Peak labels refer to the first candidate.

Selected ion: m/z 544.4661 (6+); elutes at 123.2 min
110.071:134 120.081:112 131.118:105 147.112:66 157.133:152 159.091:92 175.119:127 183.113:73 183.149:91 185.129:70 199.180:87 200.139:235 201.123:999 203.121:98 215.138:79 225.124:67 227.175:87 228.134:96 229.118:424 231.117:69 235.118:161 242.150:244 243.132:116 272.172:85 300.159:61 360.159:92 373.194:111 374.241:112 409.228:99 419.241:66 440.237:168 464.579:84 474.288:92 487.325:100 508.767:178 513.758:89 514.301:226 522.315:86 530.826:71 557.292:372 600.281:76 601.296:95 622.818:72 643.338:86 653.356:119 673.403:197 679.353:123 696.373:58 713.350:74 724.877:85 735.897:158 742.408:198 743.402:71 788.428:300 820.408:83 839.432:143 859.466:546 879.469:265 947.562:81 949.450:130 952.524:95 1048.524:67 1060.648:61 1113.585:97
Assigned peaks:
175.119,y1
514.301,y4
643.338,y5
742.408,y6
879.469,y7
440.237,y7++
508.767,y8++
1113.585,y9
557.292,y9++
622.818,y10++
679.353,y11++
735.897,y12++
242.150,b2
373.194,b3
601.296,b5
696.373,b12++
225.124,b2-NH3
360.159,internal MVE
419.241,internal PLAH
110.071,immonium H
Putative peptide: LQMVEMPLAHKLSSLIILMPHHVEPLER
Match confidence: 0.99
Other contenders: nothing close
PTMs: none | Elemental formula: C147H245N39O38S3 | Bond coverage: 14 of 27 | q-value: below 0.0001 | Protein match: Serpin H1 (Serpinh1, P19324) | Residues: 252-279 | Species: Mus musculus | Precursor neutral mass: 3260.753 Da | Residues whose order the peaks leave open: L1-Q2, V4-E5, M6-L12, S13-I16, P25-E27

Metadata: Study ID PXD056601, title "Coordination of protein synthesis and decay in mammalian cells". Taxonomy: Mus musculus. The protease here was trypsin. Acquisition details: instrument Orbitrap Exploris 480, fragmentation HCD.